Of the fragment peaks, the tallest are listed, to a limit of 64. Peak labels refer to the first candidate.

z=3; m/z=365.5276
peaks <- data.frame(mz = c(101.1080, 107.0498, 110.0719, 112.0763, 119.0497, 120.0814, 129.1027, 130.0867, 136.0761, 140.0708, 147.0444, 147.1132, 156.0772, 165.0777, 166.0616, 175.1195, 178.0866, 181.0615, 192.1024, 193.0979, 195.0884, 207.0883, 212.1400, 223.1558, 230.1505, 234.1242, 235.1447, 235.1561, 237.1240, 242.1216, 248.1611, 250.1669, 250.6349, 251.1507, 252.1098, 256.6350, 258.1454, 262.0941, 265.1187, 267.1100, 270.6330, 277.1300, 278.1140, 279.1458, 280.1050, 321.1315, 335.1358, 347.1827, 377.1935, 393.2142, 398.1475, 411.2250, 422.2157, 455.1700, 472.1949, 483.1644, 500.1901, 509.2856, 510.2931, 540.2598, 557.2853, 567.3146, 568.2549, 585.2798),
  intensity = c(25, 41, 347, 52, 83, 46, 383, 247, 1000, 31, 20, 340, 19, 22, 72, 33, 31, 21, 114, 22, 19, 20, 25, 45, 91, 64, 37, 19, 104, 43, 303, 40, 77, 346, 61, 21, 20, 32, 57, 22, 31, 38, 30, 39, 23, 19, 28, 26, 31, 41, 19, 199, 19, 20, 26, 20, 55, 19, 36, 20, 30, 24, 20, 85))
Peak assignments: {"147.11": "y1", "248.16": "y2", "411.23": "y3", "510.29": "y4", "567.31": "y5", "251.15": "b2", "585.28": "b5", "129.10": "y1-H2O", "130.09": "y1-NH3", "230.15": "y2-H2O", "393.21": "y3-H2O", "347.18": "b3-H2O", "568.25": "b5-NH3", "223.16": "a2", "557.29": "a5", "237.12": "int(YT-CO)", "252.11": "int(HN)", "265.12": "int(YT)", "278.11": "int(NY)", "335.14": "int(NYG)", "472.19": "int(HNYG)", "101.11": "imm(K)", "110.07": "imm(H)", "136.08": "imm(Y)"}
ID: LHNYGVYTK, almost certain, 99%
Modified residues: none | Elemental formula: C51H75N13O14 | Calculated mass: 1093.5556 Da | Precursor error: +4.9 ppm | Bonds covered: 6 of 8 | Source protein: Vitamin K-dependent protein C (PROC, A0A5F5PZL5) | Protein positions: 649-657 | Organism: Equus caballus | Residues whose order the peaks leave open: L1-H2, N3-Y4

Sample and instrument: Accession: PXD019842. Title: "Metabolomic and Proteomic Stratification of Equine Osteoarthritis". The origin of the sample is Equus caballus. Proteins were cut into peptides with trypsin. Which instrument? Q Exactive.